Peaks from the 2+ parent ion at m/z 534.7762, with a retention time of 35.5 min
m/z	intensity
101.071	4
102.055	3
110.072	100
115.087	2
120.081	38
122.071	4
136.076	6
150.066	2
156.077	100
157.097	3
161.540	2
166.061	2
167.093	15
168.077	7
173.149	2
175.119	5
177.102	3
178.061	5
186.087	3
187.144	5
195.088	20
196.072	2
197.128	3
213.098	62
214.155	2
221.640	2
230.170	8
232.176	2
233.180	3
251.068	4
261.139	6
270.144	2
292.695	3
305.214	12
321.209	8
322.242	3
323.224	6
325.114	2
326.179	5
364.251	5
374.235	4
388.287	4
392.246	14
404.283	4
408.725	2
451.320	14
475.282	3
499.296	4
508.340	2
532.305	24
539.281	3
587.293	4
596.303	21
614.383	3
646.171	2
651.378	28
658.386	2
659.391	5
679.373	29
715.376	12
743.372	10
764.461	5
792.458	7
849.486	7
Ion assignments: 156.077 -> y1 | 213.098 -> y2 | 326.179 -> y3 | 392.246 -> b1 | 539.281 -> b2 | 596.303 -> b3 | 743.372 -> b4 | 195.088 -> y2-H2O | 475.282 -> b2-CH4SO | 532.305 -> b3-CH4SO | 679.373 -> b4-CH4SO | 792.458 -> b5-CH4SO | 364.251 -> a1 | 715.376 -> a4 | 110.072 -> H immonium | 120.081 -> F immonium | 305.214 -> tag ion
Ranked matches:
#1 [+304.2071]-SM[+15.9949]GFIGH 99%
Molecular formula: C41[13C]7H74N10[15N]2O13S; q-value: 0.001

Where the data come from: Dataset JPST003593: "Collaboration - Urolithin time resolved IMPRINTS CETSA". Origin (species): Homo sapiens. Time-resolved IMPRINTS-CETSA was used to profile changes in protein thermal stability and abundance in HEK293 cells treated with urolithin. Cells from three biological replicates treated with DMSO or urolithin for 30 min, 2 h, 6 h and 12 h were heated and multiplexed with TMT16 labels, and each multiplex was fractionated before LC-MS. Conditions of this sample: strain: HEK293; material: cells; fraction: 8. Digestion protease: trypsin. Setup: Q Exactive, HCD.